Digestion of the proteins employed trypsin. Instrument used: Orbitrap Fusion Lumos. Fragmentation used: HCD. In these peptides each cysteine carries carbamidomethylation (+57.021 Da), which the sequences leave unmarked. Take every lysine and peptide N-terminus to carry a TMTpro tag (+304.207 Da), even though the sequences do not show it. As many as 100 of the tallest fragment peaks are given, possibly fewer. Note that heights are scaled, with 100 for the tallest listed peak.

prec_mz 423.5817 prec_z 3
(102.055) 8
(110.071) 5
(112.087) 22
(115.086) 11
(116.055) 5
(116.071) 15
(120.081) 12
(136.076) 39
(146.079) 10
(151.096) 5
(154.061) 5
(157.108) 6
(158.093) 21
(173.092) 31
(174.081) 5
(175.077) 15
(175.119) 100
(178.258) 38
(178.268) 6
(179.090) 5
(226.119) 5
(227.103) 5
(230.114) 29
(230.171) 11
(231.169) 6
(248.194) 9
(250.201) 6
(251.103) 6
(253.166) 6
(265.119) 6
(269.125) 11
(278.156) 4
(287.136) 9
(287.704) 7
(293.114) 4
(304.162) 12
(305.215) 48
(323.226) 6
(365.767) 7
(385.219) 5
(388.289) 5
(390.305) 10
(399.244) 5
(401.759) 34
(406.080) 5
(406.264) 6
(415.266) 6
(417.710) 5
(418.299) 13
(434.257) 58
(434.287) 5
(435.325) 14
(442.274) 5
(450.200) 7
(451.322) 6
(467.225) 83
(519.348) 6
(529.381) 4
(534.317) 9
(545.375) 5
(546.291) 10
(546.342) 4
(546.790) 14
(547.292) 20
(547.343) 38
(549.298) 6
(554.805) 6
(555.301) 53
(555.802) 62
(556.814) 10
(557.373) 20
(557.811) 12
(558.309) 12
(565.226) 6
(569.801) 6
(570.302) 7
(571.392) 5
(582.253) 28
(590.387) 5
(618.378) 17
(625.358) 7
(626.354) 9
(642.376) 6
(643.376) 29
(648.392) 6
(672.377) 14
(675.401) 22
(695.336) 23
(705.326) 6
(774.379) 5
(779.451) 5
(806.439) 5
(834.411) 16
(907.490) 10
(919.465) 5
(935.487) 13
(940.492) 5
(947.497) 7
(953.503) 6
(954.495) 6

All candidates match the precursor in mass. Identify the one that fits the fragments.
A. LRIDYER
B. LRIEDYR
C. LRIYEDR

Option A. Tally of matched b and y ions: 8 for A, 5 for B and 5 for C.

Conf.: near certain
Fragment ions: 175.12 -> y1; 304.16 -> y2; 467.23 -> y3; 582.25 -> y4; 695.34 -> y5; 418.30 -> b1; 287.70 -> b2^2; 401.76 -> b4^2; 157.11 -> y1-H2O; 158.09 -> y1-NH3; 287.14 -> y2-NH3; 450.20 -> y3-NH3; 565.23 -> y4-NH3; 834.41 -> y6-NH3; 417.71 -> y6-NH3^2; 557.37 -> b2-NH3; 390.31 -> a1; 385.22 -> internal-RID; 102.06 -> immonium E; 112.09 -> immonium R-NH3; 136.08 -> immonium Y; 305.22 -> cleaved tag